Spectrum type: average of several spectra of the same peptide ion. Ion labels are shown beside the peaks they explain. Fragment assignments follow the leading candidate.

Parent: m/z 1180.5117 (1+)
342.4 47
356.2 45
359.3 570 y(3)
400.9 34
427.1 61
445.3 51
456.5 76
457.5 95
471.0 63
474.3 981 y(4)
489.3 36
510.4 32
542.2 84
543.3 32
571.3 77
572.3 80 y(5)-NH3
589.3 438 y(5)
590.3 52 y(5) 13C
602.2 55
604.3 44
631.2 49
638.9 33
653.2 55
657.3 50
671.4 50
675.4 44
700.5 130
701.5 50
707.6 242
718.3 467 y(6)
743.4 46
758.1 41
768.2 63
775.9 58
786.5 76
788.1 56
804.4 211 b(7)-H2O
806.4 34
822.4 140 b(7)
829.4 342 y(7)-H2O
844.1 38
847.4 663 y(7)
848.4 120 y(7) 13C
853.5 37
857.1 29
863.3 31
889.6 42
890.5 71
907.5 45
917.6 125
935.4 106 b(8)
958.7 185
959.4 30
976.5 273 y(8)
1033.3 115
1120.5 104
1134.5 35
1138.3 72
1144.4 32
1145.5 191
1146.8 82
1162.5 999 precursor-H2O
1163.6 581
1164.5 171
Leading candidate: FGEEEDDIAR
Confidence: 99%
Could also be: nothing close
Modified residues: none; Theoretical neutral mass: 1179.5044 Da; Bonds covered: 7 of 9; Protein: PTS system mannitol-specific EIICBA component (mtlA, P00550); Residues: 579-588; Taxon: Escherichia coli

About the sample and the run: The sample was obtained from Escherichia coli. Spectra were acquired by CID fragmentation. Fragment tolerance: 0.5 m/z.